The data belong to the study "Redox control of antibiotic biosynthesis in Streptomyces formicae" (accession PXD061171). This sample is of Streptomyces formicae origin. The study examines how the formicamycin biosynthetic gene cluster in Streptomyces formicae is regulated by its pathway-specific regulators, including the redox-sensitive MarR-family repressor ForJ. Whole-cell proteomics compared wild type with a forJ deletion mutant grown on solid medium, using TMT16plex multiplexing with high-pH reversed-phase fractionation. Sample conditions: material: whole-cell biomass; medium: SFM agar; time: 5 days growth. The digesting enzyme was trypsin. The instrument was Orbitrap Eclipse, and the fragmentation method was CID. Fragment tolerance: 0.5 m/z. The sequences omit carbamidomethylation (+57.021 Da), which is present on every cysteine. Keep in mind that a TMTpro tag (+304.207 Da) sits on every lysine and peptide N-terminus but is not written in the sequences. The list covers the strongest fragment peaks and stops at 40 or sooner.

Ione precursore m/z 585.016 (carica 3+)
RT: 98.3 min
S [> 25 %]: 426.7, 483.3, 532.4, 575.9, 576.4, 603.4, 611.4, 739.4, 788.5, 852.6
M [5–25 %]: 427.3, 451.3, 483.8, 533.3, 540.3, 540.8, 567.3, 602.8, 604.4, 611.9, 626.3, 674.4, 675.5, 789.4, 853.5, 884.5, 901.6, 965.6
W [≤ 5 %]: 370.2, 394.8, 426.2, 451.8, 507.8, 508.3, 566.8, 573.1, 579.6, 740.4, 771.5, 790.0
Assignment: YSAILINAAPLFR (almost certain, 99%)
Chemical formula: C77[13C]7H134N18[15N]2O20
Protein's organism: Streptomyces formicae
Neutral mass: 1752.026 Da
Stretches of unproven order: Y1-A3, P10-F12
Peaks accounted for:
575.9  b8++
532.4  y4
483.3  b6++
603.4  y5
788.5  y7
611.4  b9++
852.6  b5
739.4  b4
540.3  b7++
674.4  y6
789.4  y7 13C
533.3  y4 13C
451.3  y8++
604.4  y5 13C
853.5  b5 13C
901.6  y8
965.6  b6
884.5  y8-NH3
675.5  y6 13C
626.3  b3
740.4  b4 13C
507.8  y9++
790.0  b12++
771.5  y7-NH3
394.8  y7++